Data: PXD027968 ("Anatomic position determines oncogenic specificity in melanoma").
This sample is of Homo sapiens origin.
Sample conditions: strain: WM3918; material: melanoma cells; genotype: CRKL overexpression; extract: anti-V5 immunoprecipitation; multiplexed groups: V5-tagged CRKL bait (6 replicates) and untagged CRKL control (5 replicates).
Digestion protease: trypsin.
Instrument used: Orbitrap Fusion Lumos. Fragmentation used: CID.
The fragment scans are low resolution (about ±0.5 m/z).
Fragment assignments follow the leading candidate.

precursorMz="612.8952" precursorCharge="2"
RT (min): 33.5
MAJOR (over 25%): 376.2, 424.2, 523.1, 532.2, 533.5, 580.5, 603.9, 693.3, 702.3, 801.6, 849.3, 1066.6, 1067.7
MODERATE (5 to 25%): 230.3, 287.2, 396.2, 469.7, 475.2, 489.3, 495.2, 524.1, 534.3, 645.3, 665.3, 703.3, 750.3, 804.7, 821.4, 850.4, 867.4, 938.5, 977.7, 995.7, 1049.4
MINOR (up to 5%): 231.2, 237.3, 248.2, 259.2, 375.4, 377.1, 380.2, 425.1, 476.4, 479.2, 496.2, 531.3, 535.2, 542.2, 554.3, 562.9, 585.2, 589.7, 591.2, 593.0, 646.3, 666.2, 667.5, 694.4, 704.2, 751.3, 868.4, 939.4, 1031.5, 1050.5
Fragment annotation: 376.2 y1 +K(tmt), 475.2 y2 +V, 532.2 y3 +G, 645.3 y4 +L, 702.3 y5 +G, 801.6 y6 +V, 938.5 y7 +H, 469.7 y7++, 287.2 b1 +(tmt)-G, 424.2 b2 +H, 523.1 b3 +V, 693.3 b5 +GL, 750.3 b6 +G, 849.3 b7 +V, 396.2 a2, 495.2 a3, 665.3 a5, 821.4 a7, 603.9 precursor-H2O++, 377.1 y1 13C, 425.1 b2 13C, 524.1 b3 13C, 646.3 y4 13C, 694.4 b5 13C, 703.3 y5 13C, 751.3 b6 13C, 850.4 b7 13C, 939.4 y7 13C
Best hit: (tmt)-GHVGLGVK(tmt)
Match probability: 0.99
Other contenders: none
Chemical formula: C50[13C]8H99N13[15N]2O13; Calculated monoisotopic mass: 1223.7756 Da; Error: +0.2 ppm; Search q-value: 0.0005; Organism: Homo sapiens; Observed mass: 1223.776 Da; Specificity: one end was not made by the enzyme